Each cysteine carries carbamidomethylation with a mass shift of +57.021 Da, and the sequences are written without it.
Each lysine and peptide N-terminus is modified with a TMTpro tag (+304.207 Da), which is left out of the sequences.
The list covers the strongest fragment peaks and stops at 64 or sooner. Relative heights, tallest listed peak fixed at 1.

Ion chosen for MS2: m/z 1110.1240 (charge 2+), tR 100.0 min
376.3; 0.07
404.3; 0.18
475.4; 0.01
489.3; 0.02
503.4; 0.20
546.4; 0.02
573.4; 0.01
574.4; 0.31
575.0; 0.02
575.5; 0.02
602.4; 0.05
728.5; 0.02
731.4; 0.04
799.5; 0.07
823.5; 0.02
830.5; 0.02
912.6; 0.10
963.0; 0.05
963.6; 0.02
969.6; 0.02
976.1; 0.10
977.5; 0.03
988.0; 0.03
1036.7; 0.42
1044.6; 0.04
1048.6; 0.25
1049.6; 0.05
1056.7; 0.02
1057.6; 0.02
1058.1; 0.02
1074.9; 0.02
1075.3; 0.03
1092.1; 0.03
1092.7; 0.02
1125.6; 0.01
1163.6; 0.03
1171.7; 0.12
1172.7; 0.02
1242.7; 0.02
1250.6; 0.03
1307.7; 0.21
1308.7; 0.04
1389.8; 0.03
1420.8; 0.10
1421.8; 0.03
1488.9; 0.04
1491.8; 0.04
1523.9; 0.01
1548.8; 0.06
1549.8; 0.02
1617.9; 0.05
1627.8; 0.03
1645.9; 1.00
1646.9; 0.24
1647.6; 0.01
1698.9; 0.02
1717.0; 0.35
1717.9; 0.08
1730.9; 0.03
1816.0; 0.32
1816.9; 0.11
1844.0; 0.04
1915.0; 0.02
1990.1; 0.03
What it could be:
1. VVAPGAIGSDAFVELLGSGR, probability 0.99
PTMs: only the fixed ones | Calculated mass: 2218.2282 Da | Mass error: +2.4 ppm | Share of listed intensity explained: 83% | Bonds covered: 16 of 19 | Organism: Streptomyces formicae | Order not fixed by the main ion series: G17-R20
Peak labels: {"y4+": 376.3, "y5+": 489.3, "y6+": 602.4, "y7+": 731.4, "y8+": 830.5, "y9+": 977.5, "y10+": 1048.6, "y11+": 1163.6, "y12+": 1250.6, "y13+": 1307.7, "y14+": 1420.8, "y15+": 1491.8, "y16+": 1548.8, "y17+": 1645.9, "y17++": 823.5, "y18+": 1717.0, "y19+": 1816.0, "b1+": 404.3, "b2+": 503.4, "b3+": 574.4, "b5+": 728.5, "b6+": 799.5, "b7+": 912.6, "b8+": 969.6, "b9+": 1056.7, "b10+": 1171.7, "b11+": 1242.7, "b12+": 1389.8, "b13+": 1488.9, "b14+": 1617.9, "b15+": 1730.9, "b16+": 1844.0, "y17-H2O+": 1627.8, "y18-H2O+": 1698.9, "a2+": 475.4, "a3+": 546.4, "y10+ M+1": 1049.6, "b10+ M+1": 1172.7, "y13+ M+1": 1308.7, "y14+ M+1": 1421.8, "y16+ M+1": 1549.8, "y17+ M+1": 1646.9, "y18+ M+1": 1717.9, "y19+ M+1": 1816.9}

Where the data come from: Species: Streptomyces formicae. Sample details: material: whole-cell biomass; medium: SFM agar; time: 5 days growth. Digestion of the proteins employed trypsin. Note that the data were acquired on Orbitrap Eclipse with CID fragmentation. Fragment tolerance: 0.5 m/z.